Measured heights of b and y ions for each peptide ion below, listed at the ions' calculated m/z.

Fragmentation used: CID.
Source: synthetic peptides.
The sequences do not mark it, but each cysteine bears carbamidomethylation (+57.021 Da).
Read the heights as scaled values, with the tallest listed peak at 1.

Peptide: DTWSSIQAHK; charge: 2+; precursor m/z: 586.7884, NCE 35
217.082, 0.040 "b2"
284.172, 0.070 "y2"
342.195, 0.020 "y6(2+)"
355.209, 0.140 "y3"
385.711, 0.070 "y7(2+)"
403.161, 0.050 "b3"
478.751, 1.000 "y8(2+)"
483.267, 0.170 "y4"
490.193, 0.070 "b4"
513.736, 0.020 "b9(2+)"
529.275, 0.450 "y9(2+)"
577.225, 0.020 "b5"
596.352, 0.130 "y5"
683.383, 0.390 "y6"
690.309, 0.020 "b6"
770.416, 0.710 "y7"
818.368, 0.010 "b7"
889.405, 0.040 "b8"
956.495, 0.140 "y8"
1026.464, 0.130 "b9"

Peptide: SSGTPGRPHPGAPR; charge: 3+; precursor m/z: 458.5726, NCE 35
175.119, 0.070 "y1"
249.145, 0.220 "y5(2+)"
333.140, 0.120 "b4"
343.209, 0.010 "y3"
366.201, 0.020 "y7(2+)"
400.230, 0.090 "y4"
430.193, 0.140 "b5"
439.217, 0.060 "b9(2+)"
444.252, 0.040 "y8(2+)"
472.762, 0.030 "y9(2+)"
497.283, 0.100 "y5"
521.289, 1.000 "y10(2+)"
571.812, 0.060 "y11(2+)"
600.299, 0.780 "b13(2+)"
643.316, 0.050 "b7"
731.395, 0.020 "y7"
877.427, 0.060 "b9"

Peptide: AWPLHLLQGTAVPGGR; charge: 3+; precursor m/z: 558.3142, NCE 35
193.611, 0.020 "y4(2+)"
243.145, 0.010 "y5(2+)"
258.124, 0.190 "b2"
289.162, 0.010 "y3"
329.188, 0.010 "y7(2+)"
386.215, 0.470 "y4"
416.247, 0.010 "b7(2+)"
421.728, 0.040 "y9(2+)"
478.270, 0.010 "y10(2+)"
480.277, 0.120 "b8(2+)"
485.283, 0.210 "y5"
508.787, 0.030 "b9(2+)"
534.812, 0.020 "y11(2+)"
594.830, 0.250 "b11(2+)"
644.364, 0.570 "b12(2+)"
657.368, 0.030 "y7"
708.410, 1.000 "y14(2+)"
714.389, 0.070 "y8"
718.404, 0.010 "b6"
831.488, 0.030 "b7"
842.448, 0.010 "y9"
959.546, 0.020 "b8"

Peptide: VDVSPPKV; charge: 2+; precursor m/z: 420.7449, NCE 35
215.103, 0.460 "b2"
220.647, 0.020 "y4(2+)"
246.181, 0.030 "y2"
314.171, 0.510 "b3"
343.234, 0.050 "y3"
362.205, 0.170 "b7(2+)"
371.211, 0.090 "y7(2+)"
401.203, 0.340 "b4"
440.287, 0.950 "y4"
498.256, 0.020 "b5"
527.319, 1.000 "y5"
595.309, 0.030 "b6"
626.387, 0.840 "y6"
723.404, 0.080 "b7"
741.414, 0.140 "y7"

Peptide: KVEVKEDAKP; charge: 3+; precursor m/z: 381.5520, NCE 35
116.071, 0.423 "y1"
228.171, 0.064 "b2"
244.166, 0.077 "y2"
280.140, 0.038 "y5(2+)"
292.692, 0.026 "b5(2+)"
315.203, 0.436 "y3"
344.187, 0.064 "y6(2+)"
357.213, 0.295 "b3"
393.721, 0.769 "y7(2+)"
414.727, 0.410 "b7(2+)"
430.230, 0.141 "y4"
450.245, 0.103 "b8(2+)"
456.282, 0.154 "b4"
458.243, 0.269 "y8(2+)"
507.777, 0.680 "y9(2+)"
514.293, 1.000 "b9(2+)"
559.272, 0.192 "y5"
584.377, 0.115 "b5"
687.367, 0.013 "y6"
786.436, 0.026 "y7"
828.446, 0.026 "b7"
899.483, 0.231 "b8"

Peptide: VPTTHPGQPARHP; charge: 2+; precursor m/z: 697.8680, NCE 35
253.130, 0.030 "y2"
317.171, 0.020 "b6(2+)"
409.231, 0.020 "y3"
430.230, 0.050 "y8(2+)"
536.283, 0.260 "b5"
549.284, 0.060 "y10(2+)"
571.807, 0.060 "b11(2+)"
577.320, 0.190 "y5"
599.807, 0.170 "y11(2+)"
633.336, 0.040 "b6"
640.336, 1.000 "b12(2+)"
648.334, 0.250 "y12(2+)"
690.357, 0.020 "b7"
762.401, 0.090 "y7"
818.416, 0.180 "b8"
859.453, 0.960 "y8"
986.505, 0.040 "b10"
996.512, 0.090 "y9"
1097.560, 0.030 "y10"
1142.607, 0.090 "b11"
1198.608, 0.040 "y11"
1279.665, 0.010 "b12"

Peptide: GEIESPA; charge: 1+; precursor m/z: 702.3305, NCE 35
274.140, 0.070 "y3"
300.155, 0.050 "b3"
403.182, 0.070 "y4"
429.198, 0.030 "b4"
516.266, 1.000 "y5"
613.283, 0.050 "b6"

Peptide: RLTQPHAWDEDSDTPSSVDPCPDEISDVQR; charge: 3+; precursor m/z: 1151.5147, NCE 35
402.246, 0.042 "y3"
495.767, 0.011 "b8(2+)"
499.299, 0.063 "b4"
517.273, 0.011 "y4"
553.281, 0.032 "b9(2+)"
604.305, 0.053 "y5"
617.802, 0.011 "b10(2+)"
658.301, 0.063 "y11(2+)"
675.315, 0.053 "b11(2+)"
715.814, 0.032 "y12(2+)"
717.389, 0.053 "y6"
718.831, 0.032 "b12(2+)"
733.410, 0.053 "b6"
776.345, 0.147 "b13(2+)"
804.448, 0.084 "b7"
826.869, 0.074 "b14(2+)"
846.432, 0.074 "y7"
875.395, 0.011 "b15(2+)"
900.907, 0.116 "y16(2+)"
918.911, 0.063 "b16(2+)"
951.431, 0.042 "y17(2+)"
961.458, 0.011 "y8"
962.427, 0.074 "b17(2+)"
990.527, 0.053 "b8"
1011.961, 0.137 "b18(2+)"
1052.460, 0.032 "y19(2+)"
1058.511, 0.189 "y9"
1069.475, 1.000 "b19(2+)"
1105.554, 0.063 "b9"
1109.974, 0.021 "y20(2+)"
1118.001, 0.011 "b20(2+)"
1198.016, 0.011 "b21(2+)"
1218.542, 0.021 "y10"
1234.596, 0.021 "b10"
1304.056, 0.042 "b23(2+)"
1315.595, 0.621 "y11"
1349.623, 0.053 "b11"
1360.567, 0.021 "y24(2+)"
1430.622, 0.147 "y12"
1477.623, 0.021 "y26(2+)"
1529.690, 0.011 "y13"
1551.682, 0.063 "b13"
1616.722, 0.021 "y14"
1639.713, 0.021 "b29(2+)"
1652.730, 0.053 "b14"
1800.807, 0.021 "y16"
1901.854, 0.021 "y17"

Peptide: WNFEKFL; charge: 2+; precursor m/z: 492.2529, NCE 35
279.170, 0.200 "y2"
301.130, 0.400 "b2"
407.265, 0.160 "y3"
426.706, 0.130 "b6(2+)"
448.198, 0.220 "b3"
536.308, 0.260 "y4"
577.241, 0.090 "b4"
683.376, 1.000 "y5"
705.336, 0.050 "b5"
797.419, 0.150 "y6"
852.404, 0.270 "b6"

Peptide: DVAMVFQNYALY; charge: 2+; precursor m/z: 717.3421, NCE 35
215.103, 0.011 "b2"
286.140, 0.090 "b3"
295.165, 0.135 "y2"
366.202, 0.045 "y3"
417.180, 0.202 "b4"
516.249, 0.640 "b5"
529.266, 0.056 "y4"
643.309, 0.112 "y5"
663.317, 0.169 "b6"
771.367, 0.169 "y6"
791.376, 0.124 "b7"
905.419, 0.056 "b8"
918.436, 1.000 "y7"
1017.504, 0.135 "y8"
1068.482, 0.101 "b9"
1139.519, 0.775 "b10"
1148.544, 0.045 "y9"
1252.603, 0.708 "b11"

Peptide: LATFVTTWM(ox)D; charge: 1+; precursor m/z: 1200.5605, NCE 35
433.245, 0.043 "b4"
467.159, 0.340 "y3"
532.313, 0.128 "b5"
568.207, 0.234 "y4"
633.361, 0.277 "b6"
669.255, 1.000 "y5"
734.408, 0.234 "b7"
768.323, 0.298 "y6"
915.392, 0.277 "y7"
920.488, 0.915 "b8"
1016.439, 0.340 "y8"
1067.523, 0.681 "b9"
1087.476, 0.106 "y9"